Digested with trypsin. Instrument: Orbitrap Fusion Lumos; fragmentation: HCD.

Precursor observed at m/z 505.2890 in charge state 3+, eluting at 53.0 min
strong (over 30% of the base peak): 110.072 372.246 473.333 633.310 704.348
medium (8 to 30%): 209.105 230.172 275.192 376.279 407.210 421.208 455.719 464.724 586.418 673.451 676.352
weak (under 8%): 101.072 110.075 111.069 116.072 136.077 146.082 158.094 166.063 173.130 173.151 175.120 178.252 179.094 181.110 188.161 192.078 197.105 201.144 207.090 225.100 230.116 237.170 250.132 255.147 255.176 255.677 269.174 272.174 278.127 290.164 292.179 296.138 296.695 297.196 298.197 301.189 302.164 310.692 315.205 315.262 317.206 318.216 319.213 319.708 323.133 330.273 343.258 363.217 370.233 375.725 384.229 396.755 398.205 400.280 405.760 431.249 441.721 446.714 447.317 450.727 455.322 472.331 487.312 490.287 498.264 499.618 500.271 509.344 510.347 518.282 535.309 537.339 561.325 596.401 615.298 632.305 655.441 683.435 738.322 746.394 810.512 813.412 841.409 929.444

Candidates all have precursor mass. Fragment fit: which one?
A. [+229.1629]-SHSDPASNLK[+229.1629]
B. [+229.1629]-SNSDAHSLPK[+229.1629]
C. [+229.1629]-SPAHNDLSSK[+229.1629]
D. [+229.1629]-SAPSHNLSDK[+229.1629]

B

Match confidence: 99%
Marked peaks: H immonium at 110.072 | AH-CO internal at 181.110 | HS-CO internal at 197.105 | HS-H2O internal at 207.090 | AH internal at 209.105 | HS internal at 225.100 | cleaved tag at 230.172 | y2++ at 237.170 | AHS-H2O internal at 278.127 | AHS internal at 296.138 | b1 at 317.206 | y1 at 376.279 | y5-H2O++ at 396.755 | y5++ at 405.760 | b6++ at 421.208 | b2 at 431.249 | y2-H2O at 455.322 | b7-H2O++ at 455.719 | b7++ at 464.724 | y2 at 473.333 | a3 at 490.287 | precursor-NH3+++ at 499.618 | b3-H2O at 500.271 | b3 at 518.282 | y3 at 586.418 | b4-H2O at 615.298 | b4 at 633.310 | y4-H2O at 655.441 | y4 at 673.451 | a5 at 676.352 | b5 at 704.348 | y5 at 810.512 | a6 at 813.412 | b6 at 841.409